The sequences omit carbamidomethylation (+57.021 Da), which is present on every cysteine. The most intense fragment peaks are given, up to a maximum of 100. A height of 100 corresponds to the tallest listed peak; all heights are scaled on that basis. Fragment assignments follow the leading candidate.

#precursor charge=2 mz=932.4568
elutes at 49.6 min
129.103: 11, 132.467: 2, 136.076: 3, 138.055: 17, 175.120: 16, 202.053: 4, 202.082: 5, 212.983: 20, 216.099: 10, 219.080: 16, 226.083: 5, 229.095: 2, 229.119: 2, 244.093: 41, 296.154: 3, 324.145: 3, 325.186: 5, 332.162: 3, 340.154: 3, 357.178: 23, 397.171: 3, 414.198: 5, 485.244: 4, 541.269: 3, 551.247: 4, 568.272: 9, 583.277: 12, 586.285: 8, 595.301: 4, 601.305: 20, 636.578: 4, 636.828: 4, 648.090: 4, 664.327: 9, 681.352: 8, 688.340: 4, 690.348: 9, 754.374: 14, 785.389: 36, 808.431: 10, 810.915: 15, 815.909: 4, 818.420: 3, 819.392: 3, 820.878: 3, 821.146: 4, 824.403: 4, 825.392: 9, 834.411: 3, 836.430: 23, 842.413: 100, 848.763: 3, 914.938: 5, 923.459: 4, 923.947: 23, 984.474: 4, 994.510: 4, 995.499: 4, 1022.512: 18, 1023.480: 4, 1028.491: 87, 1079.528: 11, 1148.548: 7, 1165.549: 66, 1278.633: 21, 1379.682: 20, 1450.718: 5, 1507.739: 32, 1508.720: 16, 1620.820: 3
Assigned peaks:
mz,ion
175.120,y1
216.099,a2
226.083,b2-H2O
244.093,b2
324.145,HW internal
340.154,b3-NH3
357.178,b3
397.171,b4-NH3
414.198,b4
568.272,b6-H2O
583.277,y10++
586.285,b6
601.305,y5
681.352,b7-H2O
688.340,y6
690.348,y12++
754.374,y14++
785.389,y7
808.431,a8
810.915,y15++
818.420,b8-H2O
819.392,b8-NH3
824.403,y8-H2O
825.392,y8-NH3
836.430,b8
842.413,y8
923.459,prec-H2O++
923.947,prec-NH3++
994.510,a9
1022.512,b9
1028.491,y9
1079.528,b10
1165.549,y10
1278.633,y11
1379.682,y12
1450.718,y13
1507.739,y14
1620.820,y15
First choice: NEIGATLHWGPSPSQNR (prob. 99%)
Theoretical neutral mass: 1862.9024 Da; Precursor error: -1.8 ppm; Matched intensity: 79%; Bonds covered: 12 of 16; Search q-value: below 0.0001; Source protein: GH16 domain-containing protein (DPMN_188878, A0A9D4DRI8); Protein's organism: Dreissena polymorpha; Precursor neutral mass: 1862.899 Da; Stretches of unproven order: N1-E2, P13-N16

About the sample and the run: Source species: Dreissena polymorpha. The proteins underwent trypsin digestion. MS/MS acquired on Q Exactive.